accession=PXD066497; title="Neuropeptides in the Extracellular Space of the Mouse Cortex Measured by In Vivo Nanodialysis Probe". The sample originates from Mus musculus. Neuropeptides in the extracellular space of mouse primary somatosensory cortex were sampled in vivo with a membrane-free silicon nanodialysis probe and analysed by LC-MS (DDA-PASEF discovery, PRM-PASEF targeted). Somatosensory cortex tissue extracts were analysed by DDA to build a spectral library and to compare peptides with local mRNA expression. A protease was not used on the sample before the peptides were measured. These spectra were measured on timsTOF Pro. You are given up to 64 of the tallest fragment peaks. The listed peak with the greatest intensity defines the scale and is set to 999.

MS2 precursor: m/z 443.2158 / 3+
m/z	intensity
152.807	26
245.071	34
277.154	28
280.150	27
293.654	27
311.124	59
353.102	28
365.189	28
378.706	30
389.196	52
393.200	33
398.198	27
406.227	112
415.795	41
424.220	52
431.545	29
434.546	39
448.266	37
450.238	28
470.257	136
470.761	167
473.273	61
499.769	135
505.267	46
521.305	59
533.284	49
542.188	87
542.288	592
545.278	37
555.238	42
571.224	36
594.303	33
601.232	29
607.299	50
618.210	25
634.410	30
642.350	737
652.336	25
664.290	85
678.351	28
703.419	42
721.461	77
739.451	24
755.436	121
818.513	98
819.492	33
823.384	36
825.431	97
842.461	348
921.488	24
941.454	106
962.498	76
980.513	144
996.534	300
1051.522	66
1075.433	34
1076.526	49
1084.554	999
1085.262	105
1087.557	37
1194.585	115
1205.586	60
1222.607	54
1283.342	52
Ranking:
- DESGPSIVHRKC 99%
PTMs: none | Calculated mass: 1326.6350 Da | Error: -7.1 ppm | Measured neutral mass: 1326.626 Da
Peak annotations: 406.227 y3, 642.350 y5, 755.436 y6, 842.461 y7, 470.257 y8++, 996.534 y9, 542.288 y10++, 389.196 y3-NH3, 825.431 y7-NH3, 533.284 y10-H2O++, 1194.585 y11-H2O